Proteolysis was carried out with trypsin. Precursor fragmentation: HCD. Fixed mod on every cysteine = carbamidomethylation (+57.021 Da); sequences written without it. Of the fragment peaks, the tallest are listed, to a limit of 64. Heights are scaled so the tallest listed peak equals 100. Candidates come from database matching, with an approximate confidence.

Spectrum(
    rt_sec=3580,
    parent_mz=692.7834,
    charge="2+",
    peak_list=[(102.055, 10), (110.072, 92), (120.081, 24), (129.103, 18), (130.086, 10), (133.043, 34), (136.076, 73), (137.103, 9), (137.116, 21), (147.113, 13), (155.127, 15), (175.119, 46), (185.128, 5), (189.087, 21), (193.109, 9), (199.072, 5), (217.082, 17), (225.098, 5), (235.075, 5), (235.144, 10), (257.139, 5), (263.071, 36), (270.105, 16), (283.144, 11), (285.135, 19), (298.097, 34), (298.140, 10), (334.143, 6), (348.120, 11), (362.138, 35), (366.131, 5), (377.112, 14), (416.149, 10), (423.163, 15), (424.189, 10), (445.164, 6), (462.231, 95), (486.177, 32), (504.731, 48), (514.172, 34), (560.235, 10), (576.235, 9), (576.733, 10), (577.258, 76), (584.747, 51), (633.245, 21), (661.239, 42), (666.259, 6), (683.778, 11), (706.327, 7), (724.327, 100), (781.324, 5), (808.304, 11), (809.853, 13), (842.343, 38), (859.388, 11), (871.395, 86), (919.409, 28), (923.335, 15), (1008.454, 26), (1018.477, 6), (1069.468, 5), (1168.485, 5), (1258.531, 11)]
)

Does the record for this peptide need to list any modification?
Yes. The peptide carries the following: deamidation on N7.

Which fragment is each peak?
175.119 -> y1 | 462.231 -> y4 | 577.258 -> y5 | 724.327 -> y6 | 871.395 -> y7 | 1008.454 -> y8 | 504.731 -> y8(2+) | 1168.485 -> y9 | 584.747 -> y9(2+) | 217.082 -> b2 | 377.112 -> b3 | 514.172 -> b4 | 661.239 -> b5 | 808.304 -> b6 | 923.335 -> b7 | 560.235 -> y5-NH3 | 576.235 -> y9-NH3(2+) | 199.072 -> b2-H2O | 189.087 -> a2 | 486.177 -> a4 | 633.245 -> a5 | 683.778 -> parent-H2O(2+) | 257.139 -> int(HF-CO) | 285.135 -> int(HF) | 298.097 -> int(CH) | 445.164 -> int(CHF) | 102.055 -> immonium E | 110.072 -> immonium H | 120.081 -> immonium F | 133.043 -> immonium C(cam) | 576.733 -> y9-NH3(2+) iso1

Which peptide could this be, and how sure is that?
{"SECHFFN(deam)GTER": "near certain, 99%"}

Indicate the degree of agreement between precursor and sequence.
That is an error of +0.6 ppm, since the calculated m/z is 692.7830.

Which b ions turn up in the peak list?
b2, b3, b4, b5, b6 and b7.

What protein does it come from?
HLA class II histocompatibility antigen, DR beta 3 chain (HLA-DRB3, P79483), residues 42 to 52.